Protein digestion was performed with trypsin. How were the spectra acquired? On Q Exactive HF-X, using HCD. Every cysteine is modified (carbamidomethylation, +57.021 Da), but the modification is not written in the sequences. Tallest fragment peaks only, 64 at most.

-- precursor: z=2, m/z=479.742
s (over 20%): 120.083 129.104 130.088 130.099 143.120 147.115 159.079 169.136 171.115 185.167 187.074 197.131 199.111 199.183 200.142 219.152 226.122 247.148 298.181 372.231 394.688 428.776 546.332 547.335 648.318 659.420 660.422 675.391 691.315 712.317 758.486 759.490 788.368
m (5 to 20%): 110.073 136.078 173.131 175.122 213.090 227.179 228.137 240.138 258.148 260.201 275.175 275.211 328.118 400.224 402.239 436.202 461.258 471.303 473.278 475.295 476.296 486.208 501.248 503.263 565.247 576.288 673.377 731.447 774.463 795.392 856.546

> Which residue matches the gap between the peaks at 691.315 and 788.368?
Taking the difference yields 97.053, in agreement with proline (P), residue mass 97.053.

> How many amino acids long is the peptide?
Residues: 8.

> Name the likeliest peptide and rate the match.
GIPDDWQK
Assignment confidence: very strong

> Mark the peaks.
y1-H2O = 129.104, y1-NH3 = 130.088, a2 = 143.120, y1 = 147.115, b2 = 171.115, y2-NH3 = 258.148, y2 = 275.175, PDD internal = 328.118, y6²⁺ = 394.688, y3 = 461.258, y4 = 576.288, y5 = 691.315, y6 = 788.368

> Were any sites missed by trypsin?
Count: 0.

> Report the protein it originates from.
DNA polymerase III PolC-type (polC, A0AAW8RE42, Carnobacterium divergens), residues 1242 to 1249.

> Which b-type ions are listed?
b2.